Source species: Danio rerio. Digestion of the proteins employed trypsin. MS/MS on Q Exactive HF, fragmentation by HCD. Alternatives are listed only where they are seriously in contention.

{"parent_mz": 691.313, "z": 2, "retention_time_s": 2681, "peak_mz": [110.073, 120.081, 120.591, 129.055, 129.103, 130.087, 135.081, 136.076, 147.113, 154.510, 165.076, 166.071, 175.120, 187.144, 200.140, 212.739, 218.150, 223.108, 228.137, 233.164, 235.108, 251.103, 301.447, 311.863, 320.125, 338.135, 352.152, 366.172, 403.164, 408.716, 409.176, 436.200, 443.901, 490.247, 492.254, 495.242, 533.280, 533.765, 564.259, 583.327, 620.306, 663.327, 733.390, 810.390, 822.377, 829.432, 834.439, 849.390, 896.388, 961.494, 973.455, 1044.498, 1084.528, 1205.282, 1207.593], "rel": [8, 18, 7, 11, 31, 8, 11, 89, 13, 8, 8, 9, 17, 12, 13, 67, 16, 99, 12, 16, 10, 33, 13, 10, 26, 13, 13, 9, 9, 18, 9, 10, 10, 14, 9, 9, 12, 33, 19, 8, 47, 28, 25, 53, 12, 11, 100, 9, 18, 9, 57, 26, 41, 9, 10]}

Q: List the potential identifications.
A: SSYAYFVQTC(+57.02)R [99%]

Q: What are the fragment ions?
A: 120.081 = imm F; 136.076 = imm Y; 175.120 = y1; 320.125 = b3-18; 338.135 = b3; 409.176 = b4; 436.200 = y3; 564.259 = y4; 663.327 = y5; 810.390 = y6; 973.455 = y7; 1044.498 = y8

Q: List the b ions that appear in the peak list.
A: b3 and b4.